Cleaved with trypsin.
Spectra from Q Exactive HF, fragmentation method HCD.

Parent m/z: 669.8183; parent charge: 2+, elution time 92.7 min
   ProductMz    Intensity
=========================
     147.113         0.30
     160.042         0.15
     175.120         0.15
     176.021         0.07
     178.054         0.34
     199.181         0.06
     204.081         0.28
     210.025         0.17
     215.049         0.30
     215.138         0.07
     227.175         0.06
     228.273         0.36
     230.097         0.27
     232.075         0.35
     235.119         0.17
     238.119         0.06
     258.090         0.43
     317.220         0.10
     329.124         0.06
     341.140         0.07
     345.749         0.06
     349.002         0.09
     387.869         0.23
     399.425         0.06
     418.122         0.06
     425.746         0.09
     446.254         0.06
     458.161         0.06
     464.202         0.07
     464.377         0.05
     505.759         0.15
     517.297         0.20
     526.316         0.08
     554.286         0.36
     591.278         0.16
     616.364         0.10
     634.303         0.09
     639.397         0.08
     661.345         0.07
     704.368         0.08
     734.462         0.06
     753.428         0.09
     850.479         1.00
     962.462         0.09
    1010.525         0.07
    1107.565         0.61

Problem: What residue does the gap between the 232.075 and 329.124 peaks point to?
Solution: The gap comes to 97.049. The residue that fits is proline (P), residue mass 97.053.

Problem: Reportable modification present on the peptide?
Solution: Yes - carbamidomethylation on C2 and carbamidomethylation on C4.

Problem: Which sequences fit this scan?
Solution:
#1 AC[+57.0215]PC[+57.0215]PHVAEGLK (confidence 0.99)

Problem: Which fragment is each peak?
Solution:
y1: 147.11
a2: 204.08
C[+57.0215]P-CO internal: 230.10
b2: 232.08
PH internal: 235.12
C[+57.0215]P internal: 258.09
y3: 317.22
b3: 329.12
C[+57.0215]PC[+57.0215] internal: 418.12
y8++: 425.75
y9++: 505.76
y5: 517.30
y10++: 554.29
y6: 616.36
y11++: 634.30
y7: 753.43
y8: 850.48
y9: 1010.53
y10: 1107.57